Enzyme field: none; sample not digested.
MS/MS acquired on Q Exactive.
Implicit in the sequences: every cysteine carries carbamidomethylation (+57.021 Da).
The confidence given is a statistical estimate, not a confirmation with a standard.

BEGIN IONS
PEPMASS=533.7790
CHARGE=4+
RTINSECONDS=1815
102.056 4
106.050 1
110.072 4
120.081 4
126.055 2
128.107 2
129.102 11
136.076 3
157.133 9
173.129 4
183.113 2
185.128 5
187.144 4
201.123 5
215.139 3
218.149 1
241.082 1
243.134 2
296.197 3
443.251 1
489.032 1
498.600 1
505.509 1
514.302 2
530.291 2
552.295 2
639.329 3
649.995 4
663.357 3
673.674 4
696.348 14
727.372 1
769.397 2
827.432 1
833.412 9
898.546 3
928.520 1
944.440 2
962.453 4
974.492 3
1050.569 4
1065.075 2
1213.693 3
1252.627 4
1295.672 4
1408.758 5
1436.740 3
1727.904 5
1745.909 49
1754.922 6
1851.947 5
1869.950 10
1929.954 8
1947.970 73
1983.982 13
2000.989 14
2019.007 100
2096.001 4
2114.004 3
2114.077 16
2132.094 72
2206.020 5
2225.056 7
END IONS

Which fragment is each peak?
552.295 is y_4, 639.329 is y_5 +S, 696.348 is y_6 +G, 833.412 is y_7 +H, 962.453 is y_8 +E, 1745.909 is y_14, 1947.970 is y_16 +SD, 974.492 is y_16++, 649.995 is y_16+++, 2019.007 is y_17 +A, 673.674 is y_17+++, 505.509 is y_17++++, 185.128 is b_2 +LA, 928.520 is b_8, 1436.740 is b_12, 498.600 is b_13+++ +G, 944.440 is y_8-H2O, 1727.904 is y_14-H2O, 1929.954 is y_16-H2O, 2000.989 is y_17-H2O, 157.133 is a_2, 1408.758 is a_12, 2132.094 is parent, 215.139 is internal IE-CO, 243.134 is internal IE, 102.056 is imm E, 110.072 is imm H, 120.081 is imm F

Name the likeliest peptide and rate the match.
LASDKREKIEEHGSMRVF
Conf.: 99%
Next best: nothing close